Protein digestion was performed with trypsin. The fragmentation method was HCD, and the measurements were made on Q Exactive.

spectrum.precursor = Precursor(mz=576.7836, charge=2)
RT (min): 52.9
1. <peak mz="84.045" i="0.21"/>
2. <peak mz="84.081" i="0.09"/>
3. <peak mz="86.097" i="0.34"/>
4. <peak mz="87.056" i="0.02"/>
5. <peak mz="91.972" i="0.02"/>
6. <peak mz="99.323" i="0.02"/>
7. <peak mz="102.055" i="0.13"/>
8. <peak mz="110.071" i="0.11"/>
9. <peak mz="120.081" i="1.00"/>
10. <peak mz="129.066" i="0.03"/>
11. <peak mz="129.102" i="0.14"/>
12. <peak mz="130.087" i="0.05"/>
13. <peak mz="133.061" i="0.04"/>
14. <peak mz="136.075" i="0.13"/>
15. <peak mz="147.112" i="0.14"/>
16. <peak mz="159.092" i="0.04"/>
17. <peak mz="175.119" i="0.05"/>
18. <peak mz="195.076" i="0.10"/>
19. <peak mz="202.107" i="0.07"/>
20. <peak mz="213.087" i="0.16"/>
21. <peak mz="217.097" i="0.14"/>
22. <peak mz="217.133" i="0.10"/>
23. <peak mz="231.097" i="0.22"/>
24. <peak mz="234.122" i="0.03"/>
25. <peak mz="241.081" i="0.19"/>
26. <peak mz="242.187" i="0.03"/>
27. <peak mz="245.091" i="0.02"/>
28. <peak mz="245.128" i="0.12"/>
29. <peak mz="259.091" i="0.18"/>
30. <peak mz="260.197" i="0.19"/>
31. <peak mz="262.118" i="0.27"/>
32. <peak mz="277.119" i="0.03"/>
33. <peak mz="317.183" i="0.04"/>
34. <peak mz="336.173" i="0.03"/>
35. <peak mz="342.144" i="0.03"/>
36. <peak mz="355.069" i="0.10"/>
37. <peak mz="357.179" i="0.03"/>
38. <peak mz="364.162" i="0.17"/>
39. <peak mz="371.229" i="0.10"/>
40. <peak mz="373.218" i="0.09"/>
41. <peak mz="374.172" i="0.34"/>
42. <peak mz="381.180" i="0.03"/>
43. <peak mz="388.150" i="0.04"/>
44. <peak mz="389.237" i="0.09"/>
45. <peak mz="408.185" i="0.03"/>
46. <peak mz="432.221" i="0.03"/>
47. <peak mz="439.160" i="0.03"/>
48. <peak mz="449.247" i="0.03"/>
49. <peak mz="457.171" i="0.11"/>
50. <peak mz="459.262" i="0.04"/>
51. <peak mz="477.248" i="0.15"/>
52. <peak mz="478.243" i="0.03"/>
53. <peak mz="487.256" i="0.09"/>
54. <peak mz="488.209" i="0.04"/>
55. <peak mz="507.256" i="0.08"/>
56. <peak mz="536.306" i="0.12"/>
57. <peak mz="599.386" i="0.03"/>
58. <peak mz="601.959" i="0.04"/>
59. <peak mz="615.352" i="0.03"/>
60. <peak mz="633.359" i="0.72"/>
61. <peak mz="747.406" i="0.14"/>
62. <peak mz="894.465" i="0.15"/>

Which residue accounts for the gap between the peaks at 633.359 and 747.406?
Gap of 114.047 observed, consistent with residue mass 114.043 for asparagine (N).

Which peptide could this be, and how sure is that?
EEFNPFEIK
Match probability: 0.99
Lower-ranked matches: none

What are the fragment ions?
120.081 Imm-F, 633.359 y5, 374.172 int. PFE, 86.097 Imm-L/I, 262.118 int. FN, 231.097 a2, 84.045 Imm-E-H2O, 260.197 y2, 241.081 b2-H2O, 259.091 b2, 894.465 y7, 147.112 y1, 129.102 y1-H2O, 747.406 y6, 102.055 a1, 536.306 y4, 245.128 int. PF, 371.229 y3-H2O, 217.133 int. PF-CO, 487.256 int. PFEI, 84.081 Imm-K-NH3, 389.237 y3, 130.087 y1-NH3, 388.150 b3-H2O, 488.209 int. EFNP, 317.183 y5(2+), 277.119 int. EF, 234.122 int. FN-CO, 242.187 y2-H2O, 615.352 y5-H2O, 87.056 Imm-N

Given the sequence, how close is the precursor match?
The error is +2.4 ppm, given a calculated m/z of 576.7822.

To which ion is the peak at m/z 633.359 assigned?
Ion y5 is the peak at m/z 633.359: the last 5 residues (PFEIK), charge 1+.